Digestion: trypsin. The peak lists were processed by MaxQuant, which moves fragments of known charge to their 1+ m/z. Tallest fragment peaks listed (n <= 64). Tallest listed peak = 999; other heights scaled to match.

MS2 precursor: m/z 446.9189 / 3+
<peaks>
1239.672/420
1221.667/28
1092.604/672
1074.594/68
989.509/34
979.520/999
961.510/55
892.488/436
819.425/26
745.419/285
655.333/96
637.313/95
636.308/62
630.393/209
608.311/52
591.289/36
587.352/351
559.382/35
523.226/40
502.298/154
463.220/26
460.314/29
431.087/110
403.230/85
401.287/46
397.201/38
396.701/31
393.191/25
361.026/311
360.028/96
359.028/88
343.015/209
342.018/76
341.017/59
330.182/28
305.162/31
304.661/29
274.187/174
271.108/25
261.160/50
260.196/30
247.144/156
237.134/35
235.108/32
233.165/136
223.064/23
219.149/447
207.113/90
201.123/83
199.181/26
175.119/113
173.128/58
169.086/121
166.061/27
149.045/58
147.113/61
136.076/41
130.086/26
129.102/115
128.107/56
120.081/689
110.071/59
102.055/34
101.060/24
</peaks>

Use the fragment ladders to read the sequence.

The precursor sits at m/z 446.9189 with charge 3+, so the neutral mass is 1337.735 Da.

The y ladder begins at 19.018 (water plus a proton) and is read from the C-terminus:
y1 175.119: +156.101 = R
y2 274.187: +99.068 = V
y3 403.230: +129.043 = E
y4 502.298: +99.068 = V
y5 630.393: +128.095 = K
y6 745.419: +115.026 = D
y7 892.488: +147.069 = F
y8 979.520: +87.032 = S
y9 1092.604: +113.084 = L/I
y10 1239.672: +147.068 = F
Remainder from the last y ion to MH+: 99.07 = V

The peptide assignment is VFLSFDKVEVR, for which the calculated mass is 1337.734 Da. The steps do not tell L from I, so the letters chosen there are not shown by the ladders.

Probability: 0.99
Fragment matches: 979.520 -> y8, 120.081 -> imm. F, 1092.604 -> y9, 219.149 -> a2, 892.488 -> y7, 1239.672 -> y10, 745.419 -> y6, 630.393 -> y5, 274.187 -> y2, 247.144 -> b2, 502.298 -> y4, 233.165 -> int FL-CO, 175.119 -> y1, 207.113 -> int SF-CO, 403.230 -> y3, 201.123 -> int LS, 1074.594 -> y9-H2O, 173.128 -> int LS-CO, 961.510 -> y8-H2O, 261.160 -> int FL, 102.055 -> imm. E, 235.108 -> int SF, 1221.667 -> y10-H2O, 463.220 -> int LSFD